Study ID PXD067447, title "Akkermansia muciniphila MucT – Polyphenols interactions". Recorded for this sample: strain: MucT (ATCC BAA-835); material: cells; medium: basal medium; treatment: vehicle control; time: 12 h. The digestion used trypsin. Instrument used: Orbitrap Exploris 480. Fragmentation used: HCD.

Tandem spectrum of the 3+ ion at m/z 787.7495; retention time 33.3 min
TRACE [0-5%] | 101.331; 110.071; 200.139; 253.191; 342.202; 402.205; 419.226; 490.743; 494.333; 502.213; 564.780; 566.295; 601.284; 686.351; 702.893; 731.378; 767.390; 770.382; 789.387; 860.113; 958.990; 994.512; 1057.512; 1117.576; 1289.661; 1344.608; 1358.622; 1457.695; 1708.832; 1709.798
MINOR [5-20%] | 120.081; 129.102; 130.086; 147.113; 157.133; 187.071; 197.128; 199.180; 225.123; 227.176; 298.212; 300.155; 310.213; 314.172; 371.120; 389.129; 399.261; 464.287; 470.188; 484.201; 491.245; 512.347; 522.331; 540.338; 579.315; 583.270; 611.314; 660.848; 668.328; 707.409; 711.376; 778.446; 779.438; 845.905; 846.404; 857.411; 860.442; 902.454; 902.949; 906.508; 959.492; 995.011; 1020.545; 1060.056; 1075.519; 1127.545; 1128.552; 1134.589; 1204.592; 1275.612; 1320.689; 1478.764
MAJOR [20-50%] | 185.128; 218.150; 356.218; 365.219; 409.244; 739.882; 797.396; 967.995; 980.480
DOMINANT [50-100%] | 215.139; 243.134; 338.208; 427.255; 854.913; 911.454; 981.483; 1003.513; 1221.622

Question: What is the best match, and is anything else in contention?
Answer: ELIAIIDDGTVSNNQAKDVFAK - 99%

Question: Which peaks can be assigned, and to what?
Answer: 911.454: y17²⁺, 243.134: b2, 215.139: a2, 854.913: y16²⁺, 427.255: b4, 1003.513: y19²⁺, 1221.622: y11, 338.208: b3-H2O, 356.218: b3, 409.244: b4-H2O, 967.995: y18²⁺, 739.882: y14²⁺, 185.128: IA internal, 797.396: y15²⁺, 365.219: y3, 218.150: y2, 157.133: IA-CO internal, 464.287: y4, 129.102: y1-H2O, 120.081: F immonium, 298.212: LIA internal, 1320.689: y12, 540.338: b5, 579.315: y5, 902.949: y17-H2O²⁺ M+1, 147.113: y1, 225.123: b2-H2O, 1060.056: y20²⁺, 660.848: y12²⁺, 1134.589: y10, 199.180: LI-CO internal, 846.404: y16-NH3²⁺, 1020.545: y9, 778.446: y7, 611.314: y11²⁺, 707.409: y6, 389.129: DDGT internal, 902.454: y17-H2O²⁺, 1204.592: y11-NH3, 711.376: y13²⁺, 227.176: LI internal, 522.331: b5-H2O, 959.492: y18-H2O²⁺ M+1, 512.347: a5, 906.508: y8, 995.011: y19-H2O²⁺ M+1, 845.905: y16-H2O²⁺, 130.086: y1-NH3, 399.261: a4, 1478.764: y14, 994.512: y19-H2O²⁺, 958.990: y18-H2O²⁺, 200.139: y2-H2O, 342.202: IID internal

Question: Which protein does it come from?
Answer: Aspartyl/glutamyl-tRNA(Asn/Gln) amidotransferase subunit B (gatB, B2UMA7), residues 384 to 405.

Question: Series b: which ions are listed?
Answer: b2, b3, b4 and b5.

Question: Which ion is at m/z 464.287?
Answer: The peak at m/z 464.287 is y4: the last 4 residues (VFAK), charge 1+.

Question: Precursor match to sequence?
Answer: Calculation gives m/z 787.7481, hence an error of +1.8 ppm.